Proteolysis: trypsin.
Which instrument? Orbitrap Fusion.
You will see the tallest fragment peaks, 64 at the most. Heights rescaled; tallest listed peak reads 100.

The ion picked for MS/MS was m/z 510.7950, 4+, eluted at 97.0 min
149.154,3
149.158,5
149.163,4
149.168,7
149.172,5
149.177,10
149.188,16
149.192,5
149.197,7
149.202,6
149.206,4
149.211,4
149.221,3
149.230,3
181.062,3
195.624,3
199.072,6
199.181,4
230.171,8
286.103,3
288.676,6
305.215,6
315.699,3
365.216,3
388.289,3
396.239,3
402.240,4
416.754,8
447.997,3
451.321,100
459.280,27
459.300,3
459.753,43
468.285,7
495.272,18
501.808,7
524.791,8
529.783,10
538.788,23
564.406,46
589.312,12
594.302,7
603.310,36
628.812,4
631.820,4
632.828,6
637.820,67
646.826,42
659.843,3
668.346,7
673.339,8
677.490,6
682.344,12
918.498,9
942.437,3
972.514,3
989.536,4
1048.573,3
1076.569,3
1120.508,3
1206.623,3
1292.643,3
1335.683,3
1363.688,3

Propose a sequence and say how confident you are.
(tmtpro)-RDVAGDASESALLK(tmtpro)
Confidence in the match: 99%

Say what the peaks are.
y1 451.321; b10-H2O++ 637.820; y2 564.406; b6++ 459.753; b10++ 646.826; b9++ 603.310; b8++ 538.788; b7++ 495.272; b11++ 682.344; b8-H2O++ 529.783; b6 918.498; b11-H2O++ 673.339; b9-H2O++ 594.302; b2++ 288.676; whole tag 305.215; y3 677.490; b7 989.536; b5++ 402.240; b4-NH3++ 365.216; a8 1048.573; b11 1363.688; b8 1076.569; b10 1292.643; a11 1335.683; b7-NH3 972.514

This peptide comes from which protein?
Sodium/potassium-transporting ATPase subunit alpha-3 (Atp1a3, Q6PIC6), residues 435 to 448.